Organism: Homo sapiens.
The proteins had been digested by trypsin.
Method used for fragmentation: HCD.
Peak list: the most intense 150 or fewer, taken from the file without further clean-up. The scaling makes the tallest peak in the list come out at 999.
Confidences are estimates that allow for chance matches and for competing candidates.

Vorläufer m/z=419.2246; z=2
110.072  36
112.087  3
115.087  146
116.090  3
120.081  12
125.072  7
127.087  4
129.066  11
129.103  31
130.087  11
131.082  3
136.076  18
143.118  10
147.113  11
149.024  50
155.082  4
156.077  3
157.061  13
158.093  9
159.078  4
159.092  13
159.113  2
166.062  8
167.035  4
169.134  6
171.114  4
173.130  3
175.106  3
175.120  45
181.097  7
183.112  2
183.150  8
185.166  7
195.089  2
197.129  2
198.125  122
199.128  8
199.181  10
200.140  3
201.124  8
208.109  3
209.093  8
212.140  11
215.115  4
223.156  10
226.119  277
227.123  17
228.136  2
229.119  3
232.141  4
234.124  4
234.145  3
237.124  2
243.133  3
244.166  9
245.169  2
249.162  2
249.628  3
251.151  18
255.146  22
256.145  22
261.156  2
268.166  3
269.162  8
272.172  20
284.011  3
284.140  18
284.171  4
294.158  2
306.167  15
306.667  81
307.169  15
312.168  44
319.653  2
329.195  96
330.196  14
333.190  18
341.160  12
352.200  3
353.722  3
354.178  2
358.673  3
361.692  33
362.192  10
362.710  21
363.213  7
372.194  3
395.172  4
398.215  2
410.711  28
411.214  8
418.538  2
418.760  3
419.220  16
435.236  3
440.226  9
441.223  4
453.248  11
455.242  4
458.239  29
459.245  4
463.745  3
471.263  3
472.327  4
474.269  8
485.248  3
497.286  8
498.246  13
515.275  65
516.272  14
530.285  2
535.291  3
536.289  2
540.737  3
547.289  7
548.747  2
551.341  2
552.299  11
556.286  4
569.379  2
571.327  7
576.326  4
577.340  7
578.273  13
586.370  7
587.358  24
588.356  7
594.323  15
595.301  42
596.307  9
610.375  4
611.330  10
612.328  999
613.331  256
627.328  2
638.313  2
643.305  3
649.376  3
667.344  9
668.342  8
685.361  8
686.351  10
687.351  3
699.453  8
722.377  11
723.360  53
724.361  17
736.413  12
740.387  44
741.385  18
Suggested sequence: PQPWGPR
Match confidence: secure
Molecular formula: C39H56N12O9
Calculated mass: 836.4293 Da
Precursor mass error: +6.4 ppm
Cleavages seen: 6 of 6
From protein: Pericentrin (PCNT, O95613)
Residues: 1512-1518
Species: Homo sapiens
Peak identities: 112.087 Imm-R-NH3, 127.087 int GP-CO, 155.082 int GP, 158.093 y1-NH3, 159.092 Imm-W, 175.120 y1, 198.125 a2, 199.128 a2 13C, 208.109 b2-H2O, 209.093 b2-NH3, 226.119 b2, 227.123 b2 13C, 249.628 y4-NH3 2+, 255.146 y2-NH3, 256.145 int PW-CO, 272.172 y2, 284.140 int PW, 306.667 y5 2+, 307.169 y5 2+ 13C, 312.168 y3-NH3, 329.195 y3, 330.196 y3 13C, 341.160 int PWG, 410.711 precursor-NH3 2+, 411.214 precursor-NH3 2+ 13C, 419.220 precursor 2+, 498.246 y4-NH3, 515.275 y4, 595.301 y5-NH3, 596.307 y5-NH3 13C, 612.328 y5, 613.331 y5 13C, 723.360 y6-NH3, 724.361 y6-NH3 13C, 740.387 y6, 741.385 y6 13C